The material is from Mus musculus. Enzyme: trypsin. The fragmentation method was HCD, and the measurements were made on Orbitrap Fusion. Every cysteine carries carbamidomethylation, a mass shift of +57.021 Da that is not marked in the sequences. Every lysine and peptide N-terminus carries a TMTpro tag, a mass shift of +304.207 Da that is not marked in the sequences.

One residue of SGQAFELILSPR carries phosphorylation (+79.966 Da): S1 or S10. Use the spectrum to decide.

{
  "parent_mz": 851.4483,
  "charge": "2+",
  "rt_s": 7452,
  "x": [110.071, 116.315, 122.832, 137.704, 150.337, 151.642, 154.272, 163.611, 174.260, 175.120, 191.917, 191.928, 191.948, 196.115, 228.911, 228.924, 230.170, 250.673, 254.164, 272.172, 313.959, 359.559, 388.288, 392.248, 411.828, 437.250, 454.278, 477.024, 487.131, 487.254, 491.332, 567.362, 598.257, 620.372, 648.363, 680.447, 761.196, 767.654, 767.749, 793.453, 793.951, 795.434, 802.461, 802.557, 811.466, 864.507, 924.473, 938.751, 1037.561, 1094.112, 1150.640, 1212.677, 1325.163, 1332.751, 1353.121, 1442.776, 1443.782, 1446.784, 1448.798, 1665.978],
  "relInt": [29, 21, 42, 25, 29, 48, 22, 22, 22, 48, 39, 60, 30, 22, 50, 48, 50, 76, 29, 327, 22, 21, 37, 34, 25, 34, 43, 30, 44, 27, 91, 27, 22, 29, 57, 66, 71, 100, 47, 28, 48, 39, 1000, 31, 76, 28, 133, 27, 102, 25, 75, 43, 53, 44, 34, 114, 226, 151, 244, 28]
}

b6 at 924.473, b7 at 1037.561 and b8 at 1150.640 can be explained by S10 but not by S1. The modification resides on S10; written in full, SGQAFELILS[+79.9663]PR.

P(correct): 99%
Interpreted peaks: 175.120 y1, 254.164 y2-H2O, 272.172 y2, 392.248 b1, 454.278 y4-H3PO4, 567.362 y5-H3PO4, 620.372 a4, 648.363 b4, 680.447 y6-H3PO4, 795.434 b5, 802.461 prec-H3PO4 2+, 924.473 b6, 1037.561 b7, 1150.640 b8, 1212.677 y11-H3PO4, 1332.751 b10-H3PO4